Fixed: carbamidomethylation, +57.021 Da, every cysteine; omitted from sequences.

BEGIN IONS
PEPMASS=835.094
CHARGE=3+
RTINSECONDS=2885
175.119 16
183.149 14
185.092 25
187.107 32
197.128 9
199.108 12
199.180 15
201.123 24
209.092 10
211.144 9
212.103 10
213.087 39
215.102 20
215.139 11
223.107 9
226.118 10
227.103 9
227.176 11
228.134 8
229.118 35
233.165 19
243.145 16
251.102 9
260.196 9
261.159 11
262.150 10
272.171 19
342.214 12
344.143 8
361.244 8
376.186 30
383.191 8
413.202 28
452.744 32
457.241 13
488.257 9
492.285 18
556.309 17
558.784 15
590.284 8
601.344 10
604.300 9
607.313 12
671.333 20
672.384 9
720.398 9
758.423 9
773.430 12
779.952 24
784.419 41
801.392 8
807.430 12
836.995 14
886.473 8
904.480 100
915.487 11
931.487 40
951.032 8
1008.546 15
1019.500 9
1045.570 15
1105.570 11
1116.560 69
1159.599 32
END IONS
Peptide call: NKVDVDLFIDVEPDPSLDMTLK
ID confidence: secure
Formula: C111H179N25O38S; Cleavages seen: 17 of 21; Order taken from the database: N1-K2, I9-D10, V11-E12, L21-K22
Fragment matches: [(260.196, "y2 +LK"), (361.244, "y3 +T"), (492.285, "y4 +M"), (607.313, "y5 +D"), (720.398, "y6 +L"), (807.430, "y7 +S"), (904.480, "y8 +P"), (452.744, "y8^2"), (1019.500, "y9 +D"), (1116.560, "y10 +P"), (558.784, "y10^2"), (243.145, "b2 +NK"), (342.214, "b3 +V"), (457.241, "b4 +D"), (556.309, "b5 +V"), (671.333, "b6 +D"), (784.419, "b7 +L"), (931.487, "b8 +F"), (1159.599, "b10 +ID"), (590.284, "y5-17"), (886.473, "y8-18"), (226.118, "b2-17"), (185.092, "internal PS"), (187.107, "internal VD-28"), (197.128, "internal TL-18"), (199.108, "internal EP-28"), (201.123, "internal SL"), (209.092, "internal EP-18"), (213.087, "internal PD"), (215.102, "internal VD"), (215.139, "internal TL"), (227.103, "internal EP"), (229.118, "internal DL"), (233.165, "internal LF-28"), (261.159, "internal LF"), (344.143, "internal DVE"), (376.186, "internal DLF"), (413.202, "internal DPSL")]

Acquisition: The protease here was trypsin. The instrument was Q Exactive, and the fragmentation method was HCD.